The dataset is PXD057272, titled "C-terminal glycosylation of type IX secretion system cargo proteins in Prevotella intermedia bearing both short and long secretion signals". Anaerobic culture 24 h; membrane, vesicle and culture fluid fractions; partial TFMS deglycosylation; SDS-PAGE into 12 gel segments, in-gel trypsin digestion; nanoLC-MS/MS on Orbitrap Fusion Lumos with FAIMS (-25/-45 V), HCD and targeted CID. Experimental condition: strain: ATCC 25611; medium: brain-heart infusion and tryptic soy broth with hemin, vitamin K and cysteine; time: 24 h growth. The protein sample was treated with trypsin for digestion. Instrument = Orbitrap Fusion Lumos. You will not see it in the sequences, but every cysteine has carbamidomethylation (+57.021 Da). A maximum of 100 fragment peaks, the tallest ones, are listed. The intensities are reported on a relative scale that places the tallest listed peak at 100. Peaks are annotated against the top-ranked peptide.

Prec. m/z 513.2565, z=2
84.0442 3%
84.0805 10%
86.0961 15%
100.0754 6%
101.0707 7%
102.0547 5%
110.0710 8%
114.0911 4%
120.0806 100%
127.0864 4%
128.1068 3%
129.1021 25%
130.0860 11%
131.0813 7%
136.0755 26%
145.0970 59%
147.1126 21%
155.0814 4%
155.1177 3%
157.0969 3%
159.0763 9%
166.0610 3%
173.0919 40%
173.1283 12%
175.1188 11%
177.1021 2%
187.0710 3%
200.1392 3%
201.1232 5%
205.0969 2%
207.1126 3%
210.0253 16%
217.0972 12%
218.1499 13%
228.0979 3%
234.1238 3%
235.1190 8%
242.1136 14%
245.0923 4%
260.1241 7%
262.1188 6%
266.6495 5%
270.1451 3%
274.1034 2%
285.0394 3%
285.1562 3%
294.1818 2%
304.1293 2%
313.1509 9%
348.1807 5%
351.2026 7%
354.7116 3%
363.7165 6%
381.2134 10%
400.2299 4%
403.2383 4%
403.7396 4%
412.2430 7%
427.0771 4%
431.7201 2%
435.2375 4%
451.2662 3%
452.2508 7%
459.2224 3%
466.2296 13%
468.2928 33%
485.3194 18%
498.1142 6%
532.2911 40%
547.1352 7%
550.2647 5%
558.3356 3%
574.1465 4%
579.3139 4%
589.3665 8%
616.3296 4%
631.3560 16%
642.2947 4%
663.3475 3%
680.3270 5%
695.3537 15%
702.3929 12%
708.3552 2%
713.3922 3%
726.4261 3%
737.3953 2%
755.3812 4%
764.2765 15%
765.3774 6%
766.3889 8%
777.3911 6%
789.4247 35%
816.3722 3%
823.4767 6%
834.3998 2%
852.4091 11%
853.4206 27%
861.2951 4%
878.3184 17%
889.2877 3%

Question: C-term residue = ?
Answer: Arginine, symbol R.

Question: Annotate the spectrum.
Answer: 175.12 is y1+ +R, 435.24 is y3+ +LM[Oxidation], 532.29 is y4+ +P, 266.65 is y4++, 695.35 is y5+ +Y, 348.18 is y5++, 766.39 is y6+ +A, 853.42 is y7+ +S, 173.09 is b2+ +TA, 260.12 is b3+ +S, 468.29 is y4-CH4SO+, 631.36 is y5-CH4SO+, 702.39 is y6-CH4SO+, 789.42 is y7-CH4SO+, 155.08 is b2-H2O+, 242.11 is b3-H2O+, 313.15 is b4-H2O+, 145.10 is a2+, 86.10 is L/I immonium, 136.08 is Y immonium

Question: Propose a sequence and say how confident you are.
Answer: TASAYPLM[Oxidation]R (very high)

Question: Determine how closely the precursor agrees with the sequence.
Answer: Referenced to the computed m/z of 513.2579, the error is -2.6 ppm.

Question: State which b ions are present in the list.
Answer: b2 and b3.

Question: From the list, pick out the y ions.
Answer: y1, y3, y4, y5, y6 and y7.

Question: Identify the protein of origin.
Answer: RagB/SusD family nutrient uptake outer membrane protein (CUB97_06185, A0A2M8M9H4), residues 403 to 411 (other genes whose proteins hold it: 1).